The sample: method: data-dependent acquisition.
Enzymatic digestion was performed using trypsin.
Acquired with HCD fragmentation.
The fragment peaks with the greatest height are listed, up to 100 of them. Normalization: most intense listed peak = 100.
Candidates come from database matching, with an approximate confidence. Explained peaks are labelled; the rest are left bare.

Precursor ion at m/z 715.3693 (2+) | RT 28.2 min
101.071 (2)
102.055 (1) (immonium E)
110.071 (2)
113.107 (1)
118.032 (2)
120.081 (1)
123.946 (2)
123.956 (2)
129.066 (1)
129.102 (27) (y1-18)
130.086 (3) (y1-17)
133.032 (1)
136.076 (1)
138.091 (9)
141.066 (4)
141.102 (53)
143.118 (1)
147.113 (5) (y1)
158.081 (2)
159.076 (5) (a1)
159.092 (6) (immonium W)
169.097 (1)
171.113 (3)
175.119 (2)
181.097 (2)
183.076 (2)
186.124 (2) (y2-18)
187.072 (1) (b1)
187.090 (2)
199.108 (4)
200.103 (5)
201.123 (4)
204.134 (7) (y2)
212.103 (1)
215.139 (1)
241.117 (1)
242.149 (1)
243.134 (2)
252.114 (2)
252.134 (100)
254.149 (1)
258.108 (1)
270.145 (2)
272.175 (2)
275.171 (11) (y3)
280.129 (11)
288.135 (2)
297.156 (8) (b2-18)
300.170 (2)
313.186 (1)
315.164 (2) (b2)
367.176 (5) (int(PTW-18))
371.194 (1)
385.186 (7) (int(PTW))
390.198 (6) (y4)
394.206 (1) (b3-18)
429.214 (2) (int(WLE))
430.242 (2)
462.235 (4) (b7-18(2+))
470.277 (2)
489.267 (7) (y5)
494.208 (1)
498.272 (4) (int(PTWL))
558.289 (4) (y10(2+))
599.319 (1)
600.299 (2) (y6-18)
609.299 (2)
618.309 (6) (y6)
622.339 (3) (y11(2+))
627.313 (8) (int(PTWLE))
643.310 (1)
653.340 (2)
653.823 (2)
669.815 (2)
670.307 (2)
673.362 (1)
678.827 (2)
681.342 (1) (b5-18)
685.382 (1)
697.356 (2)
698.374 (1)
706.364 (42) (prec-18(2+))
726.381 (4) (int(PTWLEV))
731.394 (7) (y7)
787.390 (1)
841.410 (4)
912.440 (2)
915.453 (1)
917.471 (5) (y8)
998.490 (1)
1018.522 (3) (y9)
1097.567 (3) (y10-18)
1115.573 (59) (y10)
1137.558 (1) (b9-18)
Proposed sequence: (cam)-EKPTWLEVDAGK
Certainty: 0.70
Could also be: E(cam)KPTWLEVDAGK - 0.15
The peaks do not settle the modification site.